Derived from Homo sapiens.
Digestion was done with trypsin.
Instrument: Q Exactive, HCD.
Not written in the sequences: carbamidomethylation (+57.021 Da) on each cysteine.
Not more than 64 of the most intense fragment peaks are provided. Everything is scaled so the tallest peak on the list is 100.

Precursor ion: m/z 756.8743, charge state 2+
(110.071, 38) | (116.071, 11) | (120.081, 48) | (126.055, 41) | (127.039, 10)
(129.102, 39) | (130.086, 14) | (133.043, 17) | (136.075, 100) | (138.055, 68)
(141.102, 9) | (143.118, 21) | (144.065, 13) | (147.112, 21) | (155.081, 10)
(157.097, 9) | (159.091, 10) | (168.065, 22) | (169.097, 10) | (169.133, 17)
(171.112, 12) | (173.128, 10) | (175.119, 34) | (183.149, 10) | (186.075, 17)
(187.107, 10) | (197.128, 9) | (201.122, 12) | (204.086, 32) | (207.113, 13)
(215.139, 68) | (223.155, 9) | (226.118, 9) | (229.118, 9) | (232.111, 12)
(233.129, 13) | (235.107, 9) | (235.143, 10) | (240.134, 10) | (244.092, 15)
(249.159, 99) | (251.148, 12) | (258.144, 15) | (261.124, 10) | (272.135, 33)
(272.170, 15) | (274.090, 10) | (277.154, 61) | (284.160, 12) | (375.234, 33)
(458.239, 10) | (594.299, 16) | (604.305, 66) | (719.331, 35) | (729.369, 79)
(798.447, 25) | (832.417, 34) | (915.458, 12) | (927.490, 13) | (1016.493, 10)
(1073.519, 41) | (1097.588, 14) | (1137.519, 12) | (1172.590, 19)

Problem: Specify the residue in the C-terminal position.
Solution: R, that is, arginine.

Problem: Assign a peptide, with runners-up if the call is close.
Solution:
1) LYVGTM(+15.99)LDGGDLSR (confidence 99%)

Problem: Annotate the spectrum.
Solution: 175.119 [y(1)]; 375.234 [y(3)]; 604.305 [y(6)]; 719.331 [y(7)]; 832.417 [y(8)]; 1137.519 [y(11)]; 277.154 [b(2)]; 915.458 [y(9)-CH4SO]; 1016.493 [y(10)-CH4SO]; 1073.519 [y(11)-CH4SO]; 1172.590 [y(12)-CH4SO]; 249.159 [a(2)]; 240.134 [internal VGT-H2O]; 258.144 [internal VGT]; 136.075 [Y immonium]

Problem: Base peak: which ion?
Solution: Ion: Y immonium. m/z: 136.075. Corresponds to the immonium ion of tyrosine.

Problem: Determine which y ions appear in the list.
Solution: y1, y3, y6, y7, y8 and y11.